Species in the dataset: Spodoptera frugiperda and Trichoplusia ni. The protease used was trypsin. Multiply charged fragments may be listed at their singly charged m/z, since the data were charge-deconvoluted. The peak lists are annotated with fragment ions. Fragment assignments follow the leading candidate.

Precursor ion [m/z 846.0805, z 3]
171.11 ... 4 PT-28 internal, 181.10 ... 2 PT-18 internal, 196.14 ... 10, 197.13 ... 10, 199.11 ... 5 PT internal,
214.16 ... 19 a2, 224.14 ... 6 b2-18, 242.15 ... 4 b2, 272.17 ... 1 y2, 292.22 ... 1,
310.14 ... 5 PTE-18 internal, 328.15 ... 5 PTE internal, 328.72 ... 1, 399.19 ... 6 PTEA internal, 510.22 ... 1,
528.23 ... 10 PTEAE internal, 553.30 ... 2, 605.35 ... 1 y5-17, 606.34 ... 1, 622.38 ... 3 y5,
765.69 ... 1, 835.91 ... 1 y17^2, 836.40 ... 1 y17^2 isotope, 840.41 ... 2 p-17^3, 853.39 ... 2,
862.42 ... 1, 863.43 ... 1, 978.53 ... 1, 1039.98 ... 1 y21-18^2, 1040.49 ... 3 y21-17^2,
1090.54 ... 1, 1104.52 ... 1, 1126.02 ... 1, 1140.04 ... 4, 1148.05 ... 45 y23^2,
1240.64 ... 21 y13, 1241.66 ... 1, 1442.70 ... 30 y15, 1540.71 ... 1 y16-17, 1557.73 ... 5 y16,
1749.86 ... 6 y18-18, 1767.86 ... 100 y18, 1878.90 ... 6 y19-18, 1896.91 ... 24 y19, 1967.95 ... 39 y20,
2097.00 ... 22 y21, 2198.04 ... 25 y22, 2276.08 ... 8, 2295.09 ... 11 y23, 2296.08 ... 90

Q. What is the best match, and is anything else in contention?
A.
1) QLPTEAEPIDSDSSAGSGATPPRPR - 99%

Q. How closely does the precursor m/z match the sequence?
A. Theoretical m/z 846.0807; mass error -0.2 ppm.